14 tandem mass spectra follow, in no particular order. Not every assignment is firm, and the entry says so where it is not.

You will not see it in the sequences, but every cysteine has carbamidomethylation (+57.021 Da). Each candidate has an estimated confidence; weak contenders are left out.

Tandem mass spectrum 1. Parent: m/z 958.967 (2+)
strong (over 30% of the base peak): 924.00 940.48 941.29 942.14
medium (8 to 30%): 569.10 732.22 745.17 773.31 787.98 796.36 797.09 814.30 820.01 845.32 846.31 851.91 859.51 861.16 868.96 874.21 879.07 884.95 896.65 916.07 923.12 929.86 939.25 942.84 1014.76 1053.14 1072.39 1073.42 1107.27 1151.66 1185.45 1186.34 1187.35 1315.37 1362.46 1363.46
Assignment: DCTLLEINPLAETADNK (0.60)
Observed mass: 1915.919 Da
Fragment matches: 861.16 [y8] | 1072.39 [y10] | 1185.45 [y11] | 732.22 [b6] | 845.32 [b7] | 941.29 [b8-H2O or y9-NH3] | 1073.42 [y10 isotope] | 1186.34 [y11 isotope]

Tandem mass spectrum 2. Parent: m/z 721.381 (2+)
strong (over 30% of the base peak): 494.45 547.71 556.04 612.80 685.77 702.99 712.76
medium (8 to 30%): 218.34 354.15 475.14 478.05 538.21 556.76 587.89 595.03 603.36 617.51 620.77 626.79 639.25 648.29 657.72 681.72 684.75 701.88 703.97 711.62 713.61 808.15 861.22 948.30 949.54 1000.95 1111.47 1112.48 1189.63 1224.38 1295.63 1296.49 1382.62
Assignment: RPAHTANAEYIAK (0.98)
Formula: C63H100N20O19
Matched intensity: 40%
Protein match: Tyrosinase copper-binding domain-containing protein (KP509_05G097300, A0A8T2UP64)
Taxon: Ceratopteris richardii
Observed mass: 1440.747 Da
Fragment matches: 218.34 [y2] | 494.45 [y4] | 808.15 [y7] | 595.03 [y11^2] | 948.30 [b9] | 1111.47 [b10] | 556.04 [b10^2] | 1224.38 [b11] | 612.80 [b11^2] | 1295.63 [b12] | 648.29 [b12^2] | 712.76 [precursor-H2O^2] | 1112.48 [b10 isotope]

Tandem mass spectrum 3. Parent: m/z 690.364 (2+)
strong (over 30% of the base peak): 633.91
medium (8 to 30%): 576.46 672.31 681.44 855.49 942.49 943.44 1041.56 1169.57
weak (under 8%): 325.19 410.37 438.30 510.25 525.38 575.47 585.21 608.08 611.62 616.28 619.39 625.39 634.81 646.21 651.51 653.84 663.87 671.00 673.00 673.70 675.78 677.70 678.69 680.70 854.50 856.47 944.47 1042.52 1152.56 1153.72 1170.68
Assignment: IPQVSPFTTFDK (0.99)
Formula: C65H98N14O19
Matched intensity: 75%
Observed mass: 1378.713 Da
Fragment matches: 510.25 [y4] | 855.49 [y7] | 942.49 [y8] | 1041.56 [y9] | 1169.57 [y10] | 633.91 [y11^2] | 438.30 [b4] | 525.38 [b5] | 1152.56 [y10-NH3] | 576.46 [y10-H2O^2] | 410.37 [a4] | 681.44 [precursor-H2O^2] | 856.47 [y7 isotope] | 943.44 [y8 isotope] | 1042.52 [y9 isotope] | 1153.72 [y10-NH3 isotope] | 1170.68 [y10 isotope]

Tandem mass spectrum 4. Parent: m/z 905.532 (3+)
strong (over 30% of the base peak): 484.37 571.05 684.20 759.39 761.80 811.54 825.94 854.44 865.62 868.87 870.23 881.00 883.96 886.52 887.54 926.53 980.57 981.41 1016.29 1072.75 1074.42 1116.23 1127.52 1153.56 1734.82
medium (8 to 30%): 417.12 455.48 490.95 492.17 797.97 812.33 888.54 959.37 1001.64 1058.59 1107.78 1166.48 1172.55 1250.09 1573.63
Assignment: IVLELGQTFPVPVEVLPQAISPVLR (0.90)
Formula: C128H212N30O34
Matched intensity: 50%
Protein match: ribose-5-phosphate isomerase (KP509_19G031100, A0A8T2SIX5)
Taxon: Ceratopteris richardii
Observed mass: 2713.574 Da
Fragment matches: 484.37 [y4] | 571.05 [y5] | 684.20 [y6] | 980.57 [y9] | 490.95 [y9^2] | 759.39 [y14^2] | 1074.42 [y20^2] | 455.48 [b4] | 854.44 [b8] | 1001.64 [b9] | 761.80 [b14^2] | 811.54 [b15^2] | 1734.82 [b16] | 1016.29 [b19^2] | 1072.75 [b20^2] | 1116.23 [b21^2] | 981.41 [y9 isotope]

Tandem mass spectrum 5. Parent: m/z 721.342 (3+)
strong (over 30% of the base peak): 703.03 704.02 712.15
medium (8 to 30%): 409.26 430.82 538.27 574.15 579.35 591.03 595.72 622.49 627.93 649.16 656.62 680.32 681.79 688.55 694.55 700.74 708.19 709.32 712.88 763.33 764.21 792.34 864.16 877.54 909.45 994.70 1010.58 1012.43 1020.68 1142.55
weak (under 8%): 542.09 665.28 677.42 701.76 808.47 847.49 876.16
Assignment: NHYSNFPM[Oxidation]FVTQTGIAYR (0.90)
Formula: C98H140N26O28S
Matched intensity: 22%
Protein match: Beta-glucosidase (KP509_04G111300, A0A8T2V0L3)
Taxon: Ceratopteris richardii
Observed mass: 2161.004 Da
Fragment matches: 409.26 [y3] | 579.35 [y5] | 680.32 [y6] | 808.47 [y7] | 909.45 [y8] | 700.74 [y12^2] | 763.33 [b6] | 430.82 [b7^2] | 792.34 [b13^2] | 877.54 [b15^2] | 994.70 [b17^2]

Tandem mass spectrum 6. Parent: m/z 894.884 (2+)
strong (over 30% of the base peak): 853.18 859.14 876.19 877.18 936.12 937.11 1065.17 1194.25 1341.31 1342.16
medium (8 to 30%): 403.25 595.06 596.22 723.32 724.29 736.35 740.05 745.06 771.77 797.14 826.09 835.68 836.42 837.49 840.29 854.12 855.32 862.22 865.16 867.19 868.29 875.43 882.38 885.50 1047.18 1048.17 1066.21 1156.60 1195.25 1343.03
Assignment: VNAYFEEPDEFDGEK (0.90)
Formula: C80H109N17O30
Matched intensity: 43%
Protein match: Elongation factor 1-gamma (KP509_09G069500, A0A8T2U3M3)
Taxon: Ceratopteris richardii
Observed mass: 1787.753 Da
Fragment matches: 936.12 [y8] | 1065.17 [y9] | 1194.25 [y10] | 1341.31 [y11] | 853.18 [b7] | 595.06 [y5 or b5] | 1047.18 [b9-H2O or y9-H2O] | 885.50 [precursor-H2O^2] | 854.12 [b7 isotope] | 937.11 [y8 isotope] | 1066.21 [y9 isotope] | 1195.25 [y10 isotope]

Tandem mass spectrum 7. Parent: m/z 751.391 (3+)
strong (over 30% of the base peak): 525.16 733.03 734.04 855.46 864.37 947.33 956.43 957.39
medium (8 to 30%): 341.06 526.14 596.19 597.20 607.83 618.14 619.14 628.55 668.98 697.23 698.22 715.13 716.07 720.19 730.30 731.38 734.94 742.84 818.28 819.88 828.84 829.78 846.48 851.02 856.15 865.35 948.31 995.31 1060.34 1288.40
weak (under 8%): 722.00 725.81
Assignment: SHVSSIVTLAAQDM[Oxidation]VTAPSPPK (0.60)
Observed mass: 2251.151 Da
Fragment matches: 341.06 [y3] | 525.16 [y5] | 596.19 [y6] | 697.23 [y7] | 995.31 [b10] | 828.84 [b16^2] | 864.37 [b17^2] | 956.43 [b19^2] | 819.88 [b16-H2O^2] | 855.46 [b17-H2O^2] | 947.33 [b19-H2O^2] | 720.19 [b14-NH3^2 or b14-H2O^2] | 526.14 [y5 isotope]

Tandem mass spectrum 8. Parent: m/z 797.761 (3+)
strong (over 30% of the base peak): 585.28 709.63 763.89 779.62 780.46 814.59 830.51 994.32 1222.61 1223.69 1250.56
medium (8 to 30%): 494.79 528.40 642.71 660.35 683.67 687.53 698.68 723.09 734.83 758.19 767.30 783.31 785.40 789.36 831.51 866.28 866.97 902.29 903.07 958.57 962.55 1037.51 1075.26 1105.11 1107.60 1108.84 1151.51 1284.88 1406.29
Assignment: NGPVLDDVLLADPEIAVAIAEEK (0.60)
Observed mass: 2390.261 Da
Fragment matches: 660.35 [y6] | 830.51 [y8] | 585.28 [y11^2] | 1284.88 [y12] | 642.71 [y12^2] | 734.83 [y14^2] | 1107.60 [b11] | 1222.61 [b12] | 866.28 [b17^2] | 902.29 [b18^2] | 958.57 [b19^2] | 994.32 [b20^2] | 831.51 [y8 isotope]

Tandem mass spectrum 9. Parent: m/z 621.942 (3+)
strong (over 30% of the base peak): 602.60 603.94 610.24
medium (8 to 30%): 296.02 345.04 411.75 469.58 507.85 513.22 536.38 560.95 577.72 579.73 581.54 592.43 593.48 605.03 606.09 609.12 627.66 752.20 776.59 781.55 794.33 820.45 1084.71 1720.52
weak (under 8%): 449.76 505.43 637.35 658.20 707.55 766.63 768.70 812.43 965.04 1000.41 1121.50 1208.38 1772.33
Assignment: SHTQHDDYSSNSGSITK (0.90)
Formula: C75H114N24O32
Matched intensity: 21%
Protein match: Pesticidal crystal protein domain-containing protein (KP509_17G043800, A0A8T2STV0)
Taxon: Ceratopteris richardii
Observed mass: 1862.804 Da
Fragment matches: 505.43 [y5] | 592.43 [y6] | 820.45 [y15^2] | 296.02 [b5^2] | 536.38 [b9^2] | 752.20 [b14^2] | 513.22 [y10-H2O^2] | 627.66 [b11-H2O^2] | 579.73 [b10^2 or y11^2]

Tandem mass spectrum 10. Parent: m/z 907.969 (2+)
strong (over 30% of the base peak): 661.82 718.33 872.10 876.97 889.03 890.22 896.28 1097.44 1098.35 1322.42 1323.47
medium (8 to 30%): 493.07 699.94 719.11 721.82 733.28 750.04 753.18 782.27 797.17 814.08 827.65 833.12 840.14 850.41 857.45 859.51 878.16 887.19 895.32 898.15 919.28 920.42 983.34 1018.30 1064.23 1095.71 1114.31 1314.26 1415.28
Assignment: YTDLPQPGELSLTPGAR (0.90)
Formula: C80H127N21O27
Matched intensity: 50%
Protein match: phosphoserine transaminase (KP509_36G002500, A0A8T2Q984)
Taxon: Ceratopteris richardii
Observed mass: 1813.923 Da
Fragment matches: 814.08 [y8] | 1097.44 [y11] | 1322.42 [y13] | 661.82 [y13^2] | 493.07 [b4] | 872.10 [b8] | 1114.31 [b10] | 1314.26 [b12] | 1415.28 [b13] | 699.94 [b6-H2O] | 718.33 [y14^2 or b6] | 797.17 [b7-H2O or y8-NH3] | 983.34 [y10-NH3 or b9-H2O] | 1098.35 [y11 isotope] | 1323.47 [y13 isotope]

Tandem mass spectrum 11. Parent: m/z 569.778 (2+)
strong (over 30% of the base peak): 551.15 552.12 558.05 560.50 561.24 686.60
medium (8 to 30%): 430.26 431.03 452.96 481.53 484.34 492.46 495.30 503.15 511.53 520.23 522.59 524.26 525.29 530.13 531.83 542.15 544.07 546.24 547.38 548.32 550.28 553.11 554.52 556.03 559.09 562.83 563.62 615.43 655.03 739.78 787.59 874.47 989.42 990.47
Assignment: KLLEMATSDM (0.99)
Formula: C47H83N11O17S2
Matched intensity: 25%
Protein match: Thioredoxin domain-containing protein (KP509_31G065000, A0A8T2R0Z6)
Taxon: Ceratopteris richardii
Observed mass: 1137.541 Da
Fragment matches: 524.26 [y5] | 484.34 [b4] | 615.43 [b5] | 686.60 [b6] | 787.59 [b7] | 874.47 [b8] | 989.42 [b9] | 560.50 [precursor-H2O^2] | 990.47 [b9 isotope]

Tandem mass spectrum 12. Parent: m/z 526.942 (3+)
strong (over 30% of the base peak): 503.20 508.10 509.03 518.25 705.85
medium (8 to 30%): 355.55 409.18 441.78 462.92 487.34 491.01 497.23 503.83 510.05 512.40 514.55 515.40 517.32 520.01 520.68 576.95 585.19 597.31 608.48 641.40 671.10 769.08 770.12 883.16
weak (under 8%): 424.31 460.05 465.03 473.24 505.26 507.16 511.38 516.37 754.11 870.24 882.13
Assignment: APEELDVDIATHIR (0.99)
Formula: C68H111N19O24
Matched intensity: 35%
Protein match: Uncharacterized protein (KP509_01G055000, A0A8T2VD55)
Taxon: Ceratopteris richardii
Observed mass: 1577.804 Da
Fragment matches: 597.31 [y5] | 462.92 [y8^2] | 520.68 [y9^2] | 576.95 [y10^2] | 641.40 [y11^2] | 705.85 [y12^2] | 503.20 [y13^3] | 511.38 [y9-H2O^2] | 409.18 [b4-H2O] | 518.25 [b10-H2O^2]

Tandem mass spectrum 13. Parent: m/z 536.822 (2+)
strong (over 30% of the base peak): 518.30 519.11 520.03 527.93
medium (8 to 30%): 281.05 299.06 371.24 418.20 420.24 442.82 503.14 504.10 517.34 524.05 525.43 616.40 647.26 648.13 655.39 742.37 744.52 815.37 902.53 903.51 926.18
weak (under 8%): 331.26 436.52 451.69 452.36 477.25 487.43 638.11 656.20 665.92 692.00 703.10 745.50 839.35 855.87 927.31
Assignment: GLSAQVVSLAK (0.99)
Formula: C47H85N13O15
Matched intensity: 42%
Protein match: Heterokaryon incompatibility domain-containing protein (KP509_17G057800, A0A8T2SX82)
Taxon: Ceratopteris richardii
Observed mass: 1071.629 Da
Fragment matches: 331.26 [y3] | 418.20 [y4] | 517.34 [y5] | 616.40 [y6] | 744.52 [y7] | 815.37 [y8] | 902.53 [y9] | 451.69 [y9^2] | 655.39 [b7] | 742.37 [b8] | 527.93 [precursor-H2O^2] | 656.20 [b7 isotope] | 745.50 [y7 isotope] | 903.51 [y9 isotope]

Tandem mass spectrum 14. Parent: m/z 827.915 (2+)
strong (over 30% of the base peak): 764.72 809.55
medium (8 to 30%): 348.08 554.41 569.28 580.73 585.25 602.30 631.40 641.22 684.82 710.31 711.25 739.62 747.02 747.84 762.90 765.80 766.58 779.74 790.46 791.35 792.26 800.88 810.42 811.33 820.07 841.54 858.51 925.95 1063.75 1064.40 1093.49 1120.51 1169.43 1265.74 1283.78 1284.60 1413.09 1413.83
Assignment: IEEYGAEVFELLDK (0.90)
Formula: C76H115N15O26
Matched intensity: 14%
Protein match: Ferredoxin--NADP reductase, chloroplastic (KP509_29G022800, A0A8T2R720)
Taxon: Ceratopteris richardii
Observed mass: 1653.815 Da
Fragment matches: 764.72 [y6] | 1063.75 [y9] | 1120.51 [y10] | 1283.78 [y11] | 1265.74 [y11-H2O] | 765.80 [y6 isotope]

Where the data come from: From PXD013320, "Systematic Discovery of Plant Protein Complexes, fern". Source organism: Ceratopteris richardii. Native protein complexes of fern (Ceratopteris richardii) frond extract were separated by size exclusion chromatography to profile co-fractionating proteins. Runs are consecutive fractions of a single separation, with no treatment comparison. Protein digestion was performed with trypsin. The experiment used Orbitrap Fusion as its mass spectrometer. Fragment tolerance: 0.5 m/z.